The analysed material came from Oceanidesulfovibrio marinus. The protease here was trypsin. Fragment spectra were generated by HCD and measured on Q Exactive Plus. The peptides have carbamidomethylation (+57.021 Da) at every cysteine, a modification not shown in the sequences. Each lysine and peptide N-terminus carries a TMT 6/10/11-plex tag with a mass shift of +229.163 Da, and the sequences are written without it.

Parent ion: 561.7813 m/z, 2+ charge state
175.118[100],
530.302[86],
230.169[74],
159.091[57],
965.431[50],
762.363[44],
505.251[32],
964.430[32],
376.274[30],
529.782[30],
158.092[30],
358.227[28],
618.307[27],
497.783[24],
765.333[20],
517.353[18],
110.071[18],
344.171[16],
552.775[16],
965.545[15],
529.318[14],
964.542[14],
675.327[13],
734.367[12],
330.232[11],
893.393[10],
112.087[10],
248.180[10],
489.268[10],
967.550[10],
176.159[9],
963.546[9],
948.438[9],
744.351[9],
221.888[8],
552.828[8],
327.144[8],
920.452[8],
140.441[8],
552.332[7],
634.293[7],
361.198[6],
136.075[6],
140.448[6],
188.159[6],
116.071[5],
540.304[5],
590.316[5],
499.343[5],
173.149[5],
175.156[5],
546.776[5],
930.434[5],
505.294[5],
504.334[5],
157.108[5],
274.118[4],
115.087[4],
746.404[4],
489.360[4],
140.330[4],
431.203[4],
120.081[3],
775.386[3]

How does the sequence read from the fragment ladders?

From precursor m/z 561.7813 and charge 2+, the neutral mass comes to 1121.548 Da.

y series read C-terminus first; origin at water plus a proton (19.018):
y1 175.118: +156.100 = R
y2 361.198: +186.080 = W
y4 505.251: +144.053 = tentatively G + S, order unknown
y5 634.293: +129.042 = E
y6 765.333: +131.040 = M
The gap from the last y ion to the whole peptide (MH+) is 357.22, which corresponds to Q with the terminal +229.16

We read the b series from the N-terminus, starting from a proton (1.007):
b1 358.227: +357.220 = Q with the terminal +229.16
b2 489.268: +131.041 = M
b3 618.307: +129.039 = E
b4 675.327: +57.020 = G
b5 762.363: +87.036 = S
b6 948.438: +186.075 = W
What remains between the final b ion and the whole peptide (MH+, less water)? 156.11 = R

The peptide assignment is QMEGSWR, for which the calculated mass is 1121.549 Da.

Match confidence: 0.99
Assignments:
* 175.118 = y1
* 230.169 = intact tag
* 159.091 = immonium W
* 762.363 = b5
* 505.251 = y4
* 158.092 = y1-NH3
* 358.227 = b1
* 618.307 = b3
* 765.333 = y6
* 344.171 = y2-NH3
* 552.775 = precursor-H2O++
* 675.327 = b4
* 734.367 = a5
* 330.232 = a1
* 112.087 = immonium R-NH3
* 489.268 = b2
* 948.438 = b6
* 744.351 = b5-H2O
* 920.452 = a6
* 634.293 = y5
* 361.198 = y2
* 590.316 = a3
* 930.434 = b6-H2O
* 157.108 = y1-H2O
* 274.118 = internal SW
* 431.203 = y3-NH3